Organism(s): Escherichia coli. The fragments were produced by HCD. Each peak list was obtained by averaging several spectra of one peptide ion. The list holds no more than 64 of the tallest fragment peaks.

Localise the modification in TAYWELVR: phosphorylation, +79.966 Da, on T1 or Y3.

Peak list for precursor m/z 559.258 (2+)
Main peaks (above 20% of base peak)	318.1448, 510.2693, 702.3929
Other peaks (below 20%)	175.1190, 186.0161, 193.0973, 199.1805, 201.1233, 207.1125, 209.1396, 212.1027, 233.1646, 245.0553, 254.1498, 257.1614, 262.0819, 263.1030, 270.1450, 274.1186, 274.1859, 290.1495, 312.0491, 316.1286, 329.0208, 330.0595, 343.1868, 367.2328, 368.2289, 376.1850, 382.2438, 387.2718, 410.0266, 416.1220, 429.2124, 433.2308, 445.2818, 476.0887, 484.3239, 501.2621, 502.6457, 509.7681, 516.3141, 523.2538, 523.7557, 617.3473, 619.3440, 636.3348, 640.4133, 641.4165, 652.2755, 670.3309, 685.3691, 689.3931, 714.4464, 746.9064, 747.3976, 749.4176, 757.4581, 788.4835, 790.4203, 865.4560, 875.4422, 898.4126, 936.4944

Assigned site T1: T[Phospho]AYWELVR. Agreement with y6++ at 433.2308, y6 at 865.4560 and y7 at 936.4944 is found for T1 but not for Y3.

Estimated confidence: almost certain
Annotated peaks:
702.3929 → y5
318.1448 → b3-H3PO4
510.2693 → prec-H3PO4++
516.3141 → y4
175.1190 → y1
865.4560 → y6
936.4944 → y7
387.2718 → y3
274.1859 → y2
685.3691 → y5-NH3
316.1286 → WE internal
416.1220 → b3
433.2308 → y6++
429.2124 → WEL internal
343.1868 → y5-NH3++
257.1614 → y2-NH3